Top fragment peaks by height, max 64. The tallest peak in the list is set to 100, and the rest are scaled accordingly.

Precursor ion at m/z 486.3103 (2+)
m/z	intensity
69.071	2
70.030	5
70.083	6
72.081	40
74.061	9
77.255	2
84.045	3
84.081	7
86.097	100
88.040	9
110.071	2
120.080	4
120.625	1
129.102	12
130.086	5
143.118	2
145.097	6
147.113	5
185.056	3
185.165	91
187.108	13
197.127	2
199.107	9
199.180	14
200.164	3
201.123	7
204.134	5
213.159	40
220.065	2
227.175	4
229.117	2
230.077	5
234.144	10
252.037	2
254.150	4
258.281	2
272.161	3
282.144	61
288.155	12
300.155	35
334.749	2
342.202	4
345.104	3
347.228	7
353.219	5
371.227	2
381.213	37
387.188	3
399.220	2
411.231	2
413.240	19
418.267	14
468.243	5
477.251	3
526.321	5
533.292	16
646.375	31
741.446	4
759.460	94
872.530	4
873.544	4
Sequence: VIIIDALSK
ID confidence: almost certain
Modifications: none
Monoisotopic mass: 970.6063 Da
Matched intensity: 72%
Bonds covered: 7 of 8
Species: Flavobacterium johnsoniae
Neutral mass: 970.606 Da
Stretches of unproven order: V1-I2
Peak assignments:
69.071	2	?
70.030	5	?
70.083	6	?
72.081	40	immonium V
74.061	9	?
77.255	2	?
84.045	3	?
84.081	7	immonium K-NH3
86.097	100	immonium L/I
88.040	9	immonium D
110.071	2	?
120.080	4	?
120.625	1	?
129.102	12	y1-H2O
130.086	5	y1-NH3
143.118	2	?
145.097	6	?
147.113	5	y1
185.056	3	?
185.165	91	a2
187.108	13	?
197.127	2	?
199.107	9	?
199.180	14	II-CO internal
200.164	3	?
201.123	7	y4-NH3^2+
204.134	5	?
213.159	40	b2
220.065	2	?
227.175	4	II internal
229.117	2	ID internal
230.077	5	?
234.144	10	y2
252.037	2	?
254.150	4	ALS-H2O internal
258.281	2	?
272.161	3	ALS internal
282.144	61	?
288.155	12	?
300.155	35	IDA internal
334.749	2	?
342.202	4	IID internal
345.104	3	?
347.228	7	y3
353.219	5	?
371.227	2	y7-H2O^2+
381.213	37	?
387.188	3	DALS internal
399.220	2	?
411.231	2	?
413.240	19	IIDA internal
418.267	14	y4
468.243	5	?
477.251	3	?
526.321	5	?
533.292	16	y5
646.375	31	y6
741.446	4	y7-H2O
759.460	94	y7
872.530	4	?
873.544	4	?

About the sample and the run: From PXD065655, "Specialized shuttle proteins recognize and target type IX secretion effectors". The sample was obtained from Flavobacterium johnsoniae. Conditions of this sample: strain: CJ1827 (streptomycin-resistant derivative of ATCC 17061); material: cell lysate; medium: Casitone Yeast Extract (CYE); extract: anti-GFP co-immunoprecipitation after DSSO cross-linking. enzyme=trypsin. Analysis was carried out on Q Exactive Plus. The peak lists were processed by MaxQuant, which moves fragments of known charge to their 1+ m/z.